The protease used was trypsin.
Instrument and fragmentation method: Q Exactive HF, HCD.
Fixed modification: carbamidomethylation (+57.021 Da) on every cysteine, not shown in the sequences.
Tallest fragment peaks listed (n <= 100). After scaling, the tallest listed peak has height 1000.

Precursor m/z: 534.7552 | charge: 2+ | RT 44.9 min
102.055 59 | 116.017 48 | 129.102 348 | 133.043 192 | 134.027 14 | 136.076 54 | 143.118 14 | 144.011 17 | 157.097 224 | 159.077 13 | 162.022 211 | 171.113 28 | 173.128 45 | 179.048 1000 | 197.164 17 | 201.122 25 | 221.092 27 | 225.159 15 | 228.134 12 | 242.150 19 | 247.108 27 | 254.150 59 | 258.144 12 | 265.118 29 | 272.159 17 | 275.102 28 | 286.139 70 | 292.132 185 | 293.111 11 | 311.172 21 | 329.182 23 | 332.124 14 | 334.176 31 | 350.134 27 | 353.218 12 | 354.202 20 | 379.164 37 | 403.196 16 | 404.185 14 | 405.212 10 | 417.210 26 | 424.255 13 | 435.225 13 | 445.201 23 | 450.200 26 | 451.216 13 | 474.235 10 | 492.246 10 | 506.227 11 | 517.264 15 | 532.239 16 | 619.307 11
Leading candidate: GVEYGLASLC
Certainty: confident, 99%
Alternative assignments: none
Modified residues: only the fixed ones | Monoisotopic mass: 1067.4957 Da | Mass error: +0.1 ppm | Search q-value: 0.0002 | Measured neutral mass: 1067.496 Da | Peptide ends: one end was not made by the enzyme
Explained peaks: 179.048 y1, 292.132 y2, 379.164 y3, 450.200 y4, 157.097 b2, 286.139 b3, 506.227 b5, 619.307 b6, 129.102 a2, 258.144 a3, 143.118 internal-GL-CO, 159.077 internal-AS, 171.113 internal-GL, 173.128 internal-SL-CO, 201.122 internal-SL, 221.092 internal-YG, 242.150 internal-GLA, 254.150 internal-LAS-H2O, 265.118 internal-EY-CO, 272.159 internal-LAS, 275.102 internal-EY-H2O, 293.111 internal-EY, 329.182 internal-GLAS, 332.124 internal-EYG-H2O, 334.176 internal-YGL, 350.134 internal-EYG, 405.212 internal-YGLA, 102.055 imm(E), 133.043 imm(C(cam)), 136.076 imm(Y)